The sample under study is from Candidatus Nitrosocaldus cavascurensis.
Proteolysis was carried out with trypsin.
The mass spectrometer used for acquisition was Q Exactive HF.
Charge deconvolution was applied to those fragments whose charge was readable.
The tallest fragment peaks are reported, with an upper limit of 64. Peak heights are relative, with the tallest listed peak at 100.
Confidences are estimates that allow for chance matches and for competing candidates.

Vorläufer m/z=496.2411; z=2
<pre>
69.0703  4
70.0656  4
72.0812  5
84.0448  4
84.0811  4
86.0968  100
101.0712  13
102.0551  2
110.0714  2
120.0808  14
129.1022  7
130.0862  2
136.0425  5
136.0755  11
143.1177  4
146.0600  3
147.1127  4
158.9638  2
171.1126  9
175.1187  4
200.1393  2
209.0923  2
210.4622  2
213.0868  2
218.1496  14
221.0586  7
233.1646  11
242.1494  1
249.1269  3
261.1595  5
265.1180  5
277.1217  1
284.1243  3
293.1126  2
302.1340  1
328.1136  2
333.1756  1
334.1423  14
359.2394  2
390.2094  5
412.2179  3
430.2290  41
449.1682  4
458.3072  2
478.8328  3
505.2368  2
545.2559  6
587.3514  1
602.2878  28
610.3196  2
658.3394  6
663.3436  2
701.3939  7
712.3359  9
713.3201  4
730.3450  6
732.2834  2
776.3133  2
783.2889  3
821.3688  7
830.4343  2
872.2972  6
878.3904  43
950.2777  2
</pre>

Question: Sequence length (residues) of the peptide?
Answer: Number of residues: 9.

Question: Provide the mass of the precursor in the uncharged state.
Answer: 990.468 Da, found by subtracting 1.00728 from the m/z and multiplying the difference by 2.

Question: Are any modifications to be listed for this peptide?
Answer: Yes, modified as follows: dioxidation on M3.

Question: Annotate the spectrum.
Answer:
immonium L/I: 86.0968
y8+: 878.3904
y4+: 430.2290
b3+: 334.1423
y2+: 218.1496
b2+: 171.1126
GM[Dioxidation] internal: 221.0586
y7+: 821.3688
y1-H2O+: 129.1022
y6+: 658.3394
y5+: 545.2559
immonium K-NH3: 84.0811
GM[Dioxidation]LD internal: 449.1682
a2+: 143.1177
immonium P: 70.0656
y1+: 147.1127
PDA internal: 284.1243
y4-H2O+: 412.2179
M[Dioxidation]L-CO internal: 249.1269
DP internal: 213.0868
y2-H2O+: 200.1393
DPD internal: 328.1136
y1-NH3+: 130.0862
M[Dioxidation]L internal: 277.1217
y3+: 333.1756

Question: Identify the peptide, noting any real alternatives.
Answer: IGM[Dioxidation]LDPDAK
Est. probability: 0.90
Other candidates: none close

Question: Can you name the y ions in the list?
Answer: y1, y2, y3, y4, y5, y6, y7 and y8.

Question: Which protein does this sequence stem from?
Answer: Uncharacterized protein (NCAV_1290, A0A2K5AS50), residues 428 to 436.